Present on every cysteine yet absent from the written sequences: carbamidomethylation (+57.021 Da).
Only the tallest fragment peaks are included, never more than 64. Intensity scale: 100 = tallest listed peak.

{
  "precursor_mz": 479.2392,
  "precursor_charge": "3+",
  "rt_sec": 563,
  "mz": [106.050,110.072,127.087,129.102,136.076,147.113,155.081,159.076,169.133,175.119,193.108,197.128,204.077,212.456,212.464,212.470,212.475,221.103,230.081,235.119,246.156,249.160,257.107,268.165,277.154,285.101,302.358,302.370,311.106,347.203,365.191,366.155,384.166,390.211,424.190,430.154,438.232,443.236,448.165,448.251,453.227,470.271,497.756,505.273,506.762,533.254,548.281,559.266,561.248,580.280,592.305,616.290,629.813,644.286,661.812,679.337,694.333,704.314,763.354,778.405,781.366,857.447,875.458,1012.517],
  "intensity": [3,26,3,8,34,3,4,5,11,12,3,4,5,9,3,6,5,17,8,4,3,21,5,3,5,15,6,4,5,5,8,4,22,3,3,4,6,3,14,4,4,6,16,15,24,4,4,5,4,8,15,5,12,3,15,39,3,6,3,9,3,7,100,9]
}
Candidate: IYM(+15.99)HPVSSGTTAR (prob. 99%)
Modified residues: oxidation on M3 | Molecular formula: C61H98N18O20S | Monoisotopic mass: 1434.6925 Da | Precursor mass error: +2.2 ppm | Share of listed intensity explained: 73% | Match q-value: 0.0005
Interpreted peaks: 875.458 [y9], 679.337 [y7], 136.076 [imm(Y)], 110.072 [imm(H)], 506.762 [y10++], 249.160 [a2], 497.756 [y10-H2O++], 592.305 [y6], 661.812 [y12++], 505.273 [y5], 285.101 [int. M(+15.99)H], 448.165 [int. YM(+15.99)H], 175.119 [y1], 629.813 [y12-CH4SO++], 169.133 [int. PV-CO], 778.405 [y8], 1012.517 [y10], 580.280 [y11++], 857.447 [y9-H2O], 438.232 [y9++], 347.203 [y3], 277.154 [b2], 159.076 [int. GT], 311.106 [int. YM(+15.99)], 257.107 [int. M(+15.99)H-CO], 197.128 [int. PV], 561.248 [b4], 235.119 [int. HP], 448.251 [y4], 533.254 [a4], 548.281 [y11-CH4SO++], 246.156 [y2], 424.190 [b3]

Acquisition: Sample from Legionella pneumophila. Sucrose gradient membrane fractionation into 12 fractions, optional 8 M urea extraction, SDS-PAGE, in-gel trypsin/chymotrypsin digestion; Easy-nLC 1200 reversed phase 57 or 87 min gradient, Q Exactive HF data-dependent HCD. The sample was digested using trypsin. Fragmentation = HCD.